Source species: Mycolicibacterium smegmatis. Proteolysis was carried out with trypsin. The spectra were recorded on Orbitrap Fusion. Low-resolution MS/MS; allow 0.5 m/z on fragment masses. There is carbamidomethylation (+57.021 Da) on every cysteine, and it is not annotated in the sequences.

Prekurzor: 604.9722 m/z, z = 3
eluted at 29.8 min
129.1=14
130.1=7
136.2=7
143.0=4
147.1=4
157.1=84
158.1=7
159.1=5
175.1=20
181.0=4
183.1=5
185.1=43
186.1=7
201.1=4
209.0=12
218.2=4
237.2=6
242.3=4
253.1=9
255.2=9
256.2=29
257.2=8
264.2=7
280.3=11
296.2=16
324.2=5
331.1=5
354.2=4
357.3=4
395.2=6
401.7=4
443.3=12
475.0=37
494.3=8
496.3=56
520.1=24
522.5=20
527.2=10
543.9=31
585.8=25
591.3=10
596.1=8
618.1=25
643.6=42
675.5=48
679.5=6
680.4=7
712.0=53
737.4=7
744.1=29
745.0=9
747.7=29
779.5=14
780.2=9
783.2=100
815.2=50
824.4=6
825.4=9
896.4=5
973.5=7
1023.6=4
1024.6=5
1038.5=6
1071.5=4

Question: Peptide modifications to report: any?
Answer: Yes, as follows: oxidation on M14.

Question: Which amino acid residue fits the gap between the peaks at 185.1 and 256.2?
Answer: The match is alanine (A): gap 71.1, residue mass 71.0.

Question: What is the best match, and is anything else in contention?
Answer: AIAAHDVEQATDIM(+15.99)RR, secure, 99%

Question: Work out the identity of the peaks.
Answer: 157.1 -> a2 or y1-H2O, 496.3 -> y12+++, 815.2 -> y14++, 675.5 -> y11++, 185.1 -> b2, 543.9 -> y14+++, 744.1 -> y12++, 256.2 -> b3, 618.1 -> y10++, 520.1 -> y13+++, 175.1 -> y1, 296.2 -> y4++, 779.5 -> y13++, 591.3 -> y4, 331.1 -> y2

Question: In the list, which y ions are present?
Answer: y1, y2, y4, y10, y11, y12, y13 and y14.

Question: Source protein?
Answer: GntR-family transcriptional regulator (MSMEI_0163, I7G2L2), residues 260 to 275; the same sequence is also encoded elsewhere (other genes: 1).